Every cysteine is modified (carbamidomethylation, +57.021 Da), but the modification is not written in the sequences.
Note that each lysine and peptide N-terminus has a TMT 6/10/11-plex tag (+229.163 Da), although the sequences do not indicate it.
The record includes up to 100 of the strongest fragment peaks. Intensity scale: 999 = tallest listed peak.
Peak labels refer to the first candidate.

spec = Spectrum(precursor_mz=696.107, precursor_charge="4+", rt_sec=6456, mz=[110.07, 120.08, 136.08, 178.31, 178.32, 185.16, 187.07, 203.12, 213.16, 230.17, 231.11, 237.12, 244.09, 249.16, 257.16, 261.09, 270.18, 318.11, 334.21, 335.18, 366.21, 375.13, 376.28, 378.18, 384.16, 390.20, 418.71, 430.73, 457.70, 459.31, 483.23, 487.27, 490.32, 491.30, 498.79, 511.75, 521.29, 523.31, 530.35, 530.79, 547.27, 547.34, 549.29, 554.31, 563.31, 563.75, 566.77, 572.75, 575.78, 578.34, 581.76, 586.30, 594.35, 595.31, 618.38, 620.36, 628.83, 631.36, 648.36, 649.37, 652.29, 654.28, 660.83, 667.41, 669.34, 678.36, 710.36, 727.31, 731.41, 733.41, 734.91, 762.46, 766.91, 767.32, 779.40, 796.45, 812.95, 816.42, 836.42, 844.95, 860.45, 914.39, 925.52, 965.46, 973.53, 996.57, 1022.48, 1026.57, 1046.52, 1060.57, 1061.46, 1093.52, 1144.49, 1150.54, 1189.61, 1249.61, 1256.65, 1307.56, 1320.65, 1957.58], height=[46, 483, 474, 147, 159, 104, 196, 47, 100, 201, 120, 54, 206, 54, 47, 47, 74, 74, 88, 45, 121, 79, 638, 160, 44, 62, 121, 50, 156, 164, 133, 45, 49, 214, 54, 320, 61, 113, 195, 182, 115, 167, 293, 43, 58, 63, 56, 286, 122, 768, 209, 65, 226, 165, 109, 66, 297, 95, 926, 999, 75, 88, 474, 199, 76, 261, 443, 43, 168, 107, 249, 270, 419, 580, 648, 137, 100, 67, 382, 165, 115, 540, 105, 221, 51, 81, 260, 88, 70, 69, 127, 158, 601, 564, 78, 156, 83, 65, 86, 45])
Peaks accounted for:
648.36 b4
779.40 b5
376.28 y1
1150.54 b10
120.08 immonium F
660.83 y9^2
710.36 y10^2
766.91 y11^2
836.42 b6
628.83 y9-CH4SO^2
549.29 b3
678.36 y10-CH4SO^2
1022.48 b8
734.91 y11-CH4SO^2
594.35 y3
965.46 b7
244.09 int. GEG
230.17 cleaved tag
667.41 y4-CH4SO
187.07 int. GE
530.35 y3-CH4SO
530.79 y7^2
731.41 y4
844.95 y13^2
595.31 y8^2
459.31 y2-CH4SO
1093.52 b9
1249.61 b11
796.45 y5-CH4SO
366.21 y4^2
860.45 y5
523.31 y2
185.16 int. VL-CO
213.16 int. VL
812.95 y13-CH4SO^2
334.21 y4-CH4SO^2
1320.65 y9
1256.65 y9-CH4SO
996.57 y7-CH4SO
375.13 int. MGEG
1189.61 y8
318.11 int. MGE
270.18 int. GVL
1060.57 y7
620.36 a4
586.30 y8-H2O^2
521.29 a3
563.31 y8-CH4SO^2
498.79 y7-CH4SO^2
973.53 y6
430.73 y5^2
261.09 int. ME
110.07 immonium H
487.27 y6^2
Interpretation: DGFVMGEGAGVLVMESLEHAM[Oxidation]K
Match confidence: very high, 99%
Also possible: none in contention
Bond coverage: 19 of 21
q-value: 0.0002
Neutral mass: 2780.399 Da
Stretches of unproven order: D1-F3

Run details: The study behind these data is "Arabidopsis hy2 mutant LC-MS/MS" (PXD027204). Sample species: Arabidopsis thaliana. Sample details: strain: Col-4; material: seedlings; genotype: wild type; medium: half-strength Murashige and Skoog, 1% sucrose, agar; fraction: 5. Protein digestion was performed with trypsin. Setup: Orbitrap Fusion Lumos, HCD.